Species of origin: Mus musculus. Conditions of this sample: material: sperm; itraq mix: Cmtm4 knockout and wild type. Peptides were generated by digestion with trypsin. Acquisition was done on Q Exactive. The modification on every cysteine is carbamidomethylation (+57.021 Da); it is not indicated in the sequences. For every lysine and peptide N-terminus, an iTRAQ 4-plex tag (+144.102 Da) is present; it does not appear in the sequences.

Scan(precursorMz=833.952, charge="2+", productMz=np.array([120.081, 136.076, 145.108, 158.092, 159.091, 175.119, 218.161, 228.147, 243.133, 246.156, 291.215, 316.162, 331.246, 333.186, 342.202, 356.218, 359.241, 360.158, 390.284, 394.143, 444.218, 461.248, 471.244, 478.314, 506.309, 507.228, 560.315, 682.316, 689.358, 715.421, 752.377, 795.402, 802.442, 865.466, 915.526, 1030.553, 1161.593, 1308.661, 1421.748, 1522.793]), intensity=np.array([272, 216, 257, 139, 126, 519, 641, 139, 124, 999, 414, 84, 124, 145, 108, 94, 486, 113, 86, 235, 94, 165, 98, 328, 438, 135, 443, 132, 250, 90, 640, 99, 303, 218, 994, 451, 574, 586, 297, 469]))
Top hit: TIFMDLIEVQSAR
Match probability: 0.99
Other contenders: none close
Modified residues: only the fixed ones | Formula: C71[13C]3H123N18[15N]O22S | Calculated monoisotopic mass: 1665.8882 Da | Cleavages seen: 12 of 12 | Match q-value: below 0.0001 | Species: Mus musculus | Measured neutral mass: 1665.889 Da | Order not shown by the fragments: none
Matched peaks: 175.12 [y(1)] | 333.19 [y(3)] | 461.25 [y(4)] | 560.32 [y(5)] | 689.36 [y(6)] | 802.44 [y(7)] | 915.53 [y(8)] | 1030.55 [y(9)] | 1161.59 [y(10)] | 1308.66 [y(11)] | 246.16 [b(1)] | 359.24 [b(2)] | 506.31 [b(3)] | 752.38 [b(5)] | 865.47 [b(6)] | 1421.75 [b(11)] | 158.09 [y(1)-NH3] | 228.15 [y(2)-H2O] | 316.16 [y(3)-NH3] | 444.22 [y(4)-NH3] | 218.16 [a(1)] | 331.25 [a(2)] | 478.31 [a(3)] | 243.13 [int. IE] | 342.20 [int. DLI] | 356.22 [int. LIE] | 360.16 [int. MDL] | 394.14 [int. FMD] | 471.24 [int. DLIE] | 507.23 [int. IFMD] | 120.08 [imm(F)] | 145.11 [tag ion]